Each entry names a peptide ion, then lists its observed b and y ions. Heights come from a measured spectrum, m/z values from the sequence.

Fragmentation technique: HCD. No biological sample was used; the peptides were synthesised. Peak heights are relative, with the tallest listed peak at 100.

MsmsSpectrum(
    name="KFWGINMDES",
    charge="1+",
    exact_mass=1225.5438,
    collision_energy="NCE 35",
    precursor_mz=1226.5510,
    mz=np.array([235.092, 276.171, 350.119, 462.250, 481.160, 519.271, 595.203, 632.355, 708.287, 746.398, 765.308, 877.439, 951.388, 992.466, 1121.508]),
    ab=np.array([3, 26, 6, 57, 6, 45, 9, 100, 3, 25, 6, 20, 15, 32, 10]),
    ann=["y2", "b2", "y3", "b3", "y4", "b4", "y5", "b5", "y6", "b6", "y7", "b7", "y8", "b8", "b9"]
)

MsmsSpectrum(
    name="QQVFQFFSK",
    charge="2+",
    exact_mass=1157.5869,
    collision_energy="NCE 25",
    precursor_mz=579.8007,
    mz=np.array([147.113, 234.145, 257.124, 328.674, 356.193, 381.213, 402.208, 451.742, 503.261, 515.771, 528.282, 631.320, 656.340, 778.388, 803.409, 902.477, 925.457, 1012.489, 1030.536]),
    ab=np.array([10, 32, 22, 1, 7, 25, 10, 12, 4, 1, 58, 1, 56, 1, 100, 62, 1, 2, 3]),
    ann=["y1", "y2", "b2", "y5(2+)", "b3", "y3", "y6(2+)", "y7(2+)", "b4", "y8(2+)", "y4", "b5", "y5", "b6", "y6", "y7", "b7", "b8", "y8"]
)

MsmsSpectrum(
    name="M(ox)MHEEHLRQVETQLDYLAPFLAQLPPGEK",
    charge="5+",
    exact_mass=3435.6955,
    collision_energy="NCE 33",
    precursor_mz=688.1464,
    mz=np.array([147.113, 264.145, 430.230, 479.552, 513.234, 527.282, 555.921, 598.837, 631.958, 634.356, 640.366, 654.303, 686.312, 718.824, 768.425, 769.348, 833.377, 839.462, 889.919, 890.433, 947.433, 952.546, 1028.964, 1085.506, 1121.025, 1196.667]),
    ab=np.array([19, 4, 18, 3, 3, 100, 5, 9, 24, 3, 21, 7, 5, 9, 13, 4, 17, 19, 6, 8, 37, 6, 16, 7, 11, 5]),
    ann=["y1", "y5(2+)", "y4", "b11(3+)", "b12(3+)", "y5", "b13(3+)", "y11(2+)", "b15(3+)", "y12(2+)", "y6", "b10(2+)", "b16(3+)", "b11(2+)", "y7", "b12(2+)", "b13(2+)", "y8", "b14(2+)", "b22(3+)", "b15(2+)", "y9", "b16(2+)", "b17(2+)", "b18(2+)", "y11"]
)

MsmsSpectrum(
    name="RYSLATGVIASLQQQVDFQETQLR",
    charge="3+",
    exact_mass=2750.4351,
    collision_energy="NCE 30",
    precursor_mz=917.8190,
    mz=np.array([175.119, 288.203, 320.172, 375.201, 416.262, 424.735, 481.277, 516.795, 517.309, 560.311, 591.325, 646.352, 692.373, 749.394, 774.410, 808.941, 848.462, 921.479, 961.547, 1032.584, 1036.506, 1119.616, 1135.574, 1232.700, 1263.633, 1360.758, 1391.691, 1488.817, 1519.750]),
    ab=np.array([20, 17, 33, 5, 17, 30, 33, 20, 31, 6, 11, 27, 12, 27, 33, 10, 100, 40, 43, 38, 99, 27, 58, 31, 39, 31, 28, 12, 17]),
    ann=["y1", "y2", "b2", "b7(2+)", "y3", "b8(2+)", "b9(2+)", "b10(2+)", "y4", "b11(2+)", "b5", "y5", "b6", "b7", "y6", "b15(2+)", "b8", "y7", "b9", "b10", "y8", "b11", "y9", "b12", "y10", "b13", "y11", "b14", "y12"]
)

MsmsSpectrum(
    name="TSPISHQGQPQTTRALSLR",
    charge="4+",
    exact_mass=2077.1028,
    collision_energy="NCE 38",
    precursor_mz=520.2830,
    mz=np.array([175.119, 189.087, 288.203, 375.235, 381.560, 408.756, 459.280, 488.319, 523.309, 531.625, 559.356, 560.636, 571.836, 598.331, 623.315, 630.682, 635.338, 635.865, 664.376, 715.457, 728.405, 796.934, 840.450, 896.992]),
    ab=np.array([37, 28, 2, 3, 14, 3, 13, 1, 13, 26, 6, 23, 100, 10, 2, 23, 2, 8, 64, 2, 55, 12, 38, 2]),
    ann=["y1", "b2", "y2", "y3", "y10(3+)", "y7(2+)", "y8(2+)", "y4", "y9(2+)", "y14(3+)", "y5", "y15(3+)", "y10(2+)", "y16(3+)", "b6", "y17(3+)", "b18(3+)", "y11(2+)", "y12(2+)", "y6", "y13(2+)", "y14(2+)", "y15(2+)", "y16(2+)"]
)

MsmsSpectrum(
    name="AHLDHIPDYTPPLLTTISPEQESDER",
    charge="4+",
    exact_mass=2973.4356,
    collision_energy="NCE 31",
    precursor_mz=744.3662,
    mz=np.array([175.119, 209.103, 304.162, 322.187, 420.872, 450.222, 453.223, 495.212, 506.221, 528.612, 531.754, 538.728, 574.273, 582.278, 630.804, 635.263, 679.330, 687.357, 735.872, 763.322, 784.410, 792.414, 842.938, 892.364, 906.455, 989.417, 1062.500, 1076.449, 1163.548, 1189.533, 1290.581]),
    ab=np.array([28, 16, 45, 6, 9, 10, 14, 35, 13, 7, 7, 13, 37, 29, 29, 14, 37, 70, 100, 17, 9, 22, 10, 12, 7, 80, 13, 69, 52, 14, 6]),
    ann=["y1", "b2", "y2", "b3", "b11(3+)", "b8(2+)", "b12(3+)", "y8(2+)", "y4", "b14(3+)", "b9(2+)", "y9(2+)", "b5", "b10(2+)", "b11(2+)", "y5", "b12(2+)", "b6", "b13(2+)", "y6", "b7", "b14(2+)", "b15(2+)", "y7", "y16(2+)", "y8", "b9", "y9", "b10", "y10", "y11"]
)

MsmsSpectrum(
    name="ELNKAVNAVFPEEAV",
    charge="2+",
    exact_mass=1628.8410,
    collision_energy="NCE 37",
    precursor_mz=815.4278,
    mz=np.array([118.086, 189.123, 318.166, 385.214, 420.732, 447.209, 485.272, 544.261, 556.309, 655.377, 691.330, 769.420, 840.457, 939.526, 1086.594]),
    ab=np.array([56, 39, 15, 5, 9, 7, 24, 100, 40, 35, 32, 11, 32, 28, 18]),
    ann=["y1", "y2", "y3", "b7(2+)", "b8(2+)", "y4", "b4", "y5", "b5", "b6", "y6", "b7", "b8", "b9", "b10"]
)

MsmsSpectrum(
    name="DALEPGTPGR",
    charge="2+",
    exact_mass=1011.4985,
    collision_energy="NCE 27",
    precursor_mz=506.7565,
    mz=np.array([175.119, 187.071, 232.140, 244.135, 292.661, 300.155, 329.193, 357.182, 413.725, 429.198, 487.262, 526.251, 584.315, 684.320, 713.358, 826.442]),
    ab=np.array([1, 12, 1, 1, 14, 23, 7, 1, 1, 10, 3, 1, 100, 1, 13, 2]),
    ann=["y1", "b2", "y2", "y5(2+)", "y6(2+)", "b3", "y3", "y7(2+)", "y8(2+)", "b4", "y5", "b5", "y6", "b7", "y7", "y8"]
)

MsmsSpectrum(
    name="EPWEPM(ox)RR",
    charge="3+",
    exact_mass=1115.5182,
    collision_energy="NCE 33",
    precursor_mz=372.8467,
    mz=np.array([166.114, 175.119, 239.631, 288.158, 331.220, 352.679, 413.182, 445.719, 575.308, 704.351]),
    ab=np.array([3, 53, 2, 100, 4, 44, 2, 69, 8, 1]),
    ann=["y2(2+)", "y1", "y3(2+)", "y4(2+)", "y2", "y5(2+)", "b3", "y6(2+)", "y4", "y5"]
)

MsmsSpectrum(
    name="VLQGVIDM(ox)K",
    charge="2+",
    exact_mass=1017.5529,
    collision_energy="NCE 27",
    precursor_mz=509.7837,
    mz=np.array([147.113, 213.160, 261.633, 294.148, 311.167, 339.678, 341.218, 398.240, 403.707, 409.175, 460.250, 497.308, 522.259, 610.392, 621.328, 678.349, 806.408, 872.455, 919.492]),
    ab=np.array([5, 100, 2, 50, 3, 1, 30, 13, 65, 49, 33, 7, 39, 1, 11, 89, 54, 1, 10]),
    ann=["y1", "b2", "y4(2+)", "y2", "y5(2+)", "y6(2+)", "b3", "b4", "y7(2+)", "y3", "y8(2+)", "b5", "y4", "b6", "y5", "y6", "y7", "b8", "y8"]
)